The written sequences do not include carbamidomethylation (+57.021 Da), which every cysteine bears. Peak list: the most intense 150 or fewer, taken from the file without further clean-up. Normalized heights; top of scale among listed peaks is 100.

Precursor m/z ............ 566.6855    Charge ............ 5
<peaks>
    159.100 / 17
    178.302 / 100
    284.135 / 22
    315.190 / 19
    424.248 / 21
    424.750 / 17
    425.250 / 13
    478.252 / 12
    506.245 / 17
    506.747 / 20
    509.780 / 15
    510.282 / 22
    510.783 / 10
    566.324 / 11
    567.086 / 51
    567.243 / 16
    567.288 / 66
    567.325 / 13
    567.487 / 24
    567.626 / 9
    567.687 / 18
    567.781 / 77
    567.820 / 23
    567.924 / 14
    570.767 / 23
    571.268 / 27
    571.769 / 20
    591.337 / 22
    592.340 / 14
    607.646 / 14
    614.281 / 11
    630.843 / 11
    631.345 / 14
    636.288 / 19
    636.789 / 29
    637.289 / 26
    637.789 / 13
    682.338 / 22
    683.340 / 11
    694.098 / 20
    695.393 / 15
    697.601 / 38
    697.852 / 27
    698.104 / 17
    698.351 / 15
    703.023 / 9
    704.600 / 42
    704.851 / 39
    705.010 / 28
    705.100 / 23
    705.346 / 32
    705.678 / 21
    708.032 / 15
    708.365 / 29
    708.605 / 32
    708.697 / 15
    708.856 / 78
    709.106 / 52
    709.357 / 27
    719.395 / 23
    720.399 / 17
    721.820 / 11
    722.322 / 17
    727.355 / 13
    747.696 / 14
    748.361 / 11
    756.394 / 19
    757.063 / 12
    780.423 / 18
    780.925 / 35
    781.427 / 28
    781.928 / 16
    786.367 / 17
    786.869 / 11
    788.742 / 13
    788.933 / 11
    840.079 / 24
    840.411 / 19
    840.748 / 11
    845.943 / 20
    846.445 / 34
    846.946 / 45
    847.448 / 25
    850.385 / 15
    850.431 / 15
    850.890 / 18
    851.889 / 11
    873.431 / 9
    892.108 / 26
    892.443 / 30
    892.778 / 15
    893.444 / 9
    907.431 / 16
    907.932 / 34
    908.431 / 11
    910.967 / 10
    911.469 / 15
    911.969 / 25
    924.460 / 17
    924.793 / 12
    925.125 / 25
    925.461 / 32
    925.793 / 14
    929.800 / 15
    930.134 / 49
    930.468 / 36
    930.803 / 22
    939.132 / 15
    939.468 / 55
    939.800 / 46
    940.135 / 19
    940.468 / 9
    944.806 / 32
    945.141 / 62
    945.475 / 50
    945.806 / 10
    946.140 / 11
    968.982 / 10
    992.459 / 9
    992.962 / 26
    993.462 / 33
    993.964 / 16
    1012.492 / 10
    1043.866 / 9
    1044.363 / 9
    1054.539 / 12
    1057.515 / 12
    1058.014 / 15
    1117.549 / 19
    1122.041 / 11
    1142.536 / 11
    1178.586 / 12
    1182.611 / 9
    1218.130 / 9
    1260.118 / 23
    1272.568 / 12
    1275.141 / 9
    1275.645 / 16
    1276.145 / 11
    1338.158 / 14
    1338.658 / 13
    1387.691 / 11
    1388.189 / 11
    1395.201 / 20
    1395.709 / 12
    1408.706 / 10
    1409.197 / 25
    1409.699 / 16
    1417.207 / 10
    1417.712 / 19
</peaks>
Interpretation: HEDAQKAVDEMNGKELNGKQIYVGR, secure
Molecular formula: C119H193N37O41S | Calculated mass: 2828.3875 Da | Explained intensity: 20% | Bonds covered: 14 of 24 | Precursor neutral mass: 2828.391 Da
Marked peaks: z1 (159.100) | c2 (284.135) | z3 (315.190) | z7²⁺ (424.248) | z7²⁺ isotope (424.750) | z7²⁺ 2nd isotope (425.250) | z4 (478.252) | c9²⁺ (506.245) | c9²⁺ isotope (506.747) | z9²⁺ (509.780) | c10²⁺ (570.767) | c10²⁺ isotope (571.268) | c10²⁺ 2nd isotope (571.769) | z5 (591.337) | z5+H (592.340) | z11²⁺ (630.843) | z11²⁺ isotope (631.345) | c11²⁺ (636.288) | c11²⁺ isotope (636.789) | c11²⁺ 2nd isotope (637.289) | c11²⁺ 3rd isotope (637.789) | z6 (719.395) | z6+H (720.399) | c13²⁺ (721.820) | c13²⁺ isotope (722.322) | z14²⁺ (780.423) | z15²⁺ (845.943) | z15²⁺ isotope (846.445) | z15²⁺ 2nd isotope (846.946) | z15²⁺ 3rd isotope (847.448) | c15²⁺ (850.385) | c15²⁺ isotope (850.890) | c18²⁺ (992.459)

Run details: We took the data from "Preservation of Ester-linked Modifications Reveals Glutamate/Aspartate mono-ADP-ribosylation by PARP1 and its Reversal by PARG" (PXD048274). Sampled organism(s): Homo sapiens. Sample details: strain: U2OS; material: cells; genotype: HPF1 knockout; treatment: hydrogen peroxide; dose: 2 mM; time: 10 min; extract: whole cell lysate, mono-ADP-ribose peptide enrichment. Proteins were subjected to digestion with trypsin. MS2 spectra: ETD, acquired on Orbitrap Fusion Lumos.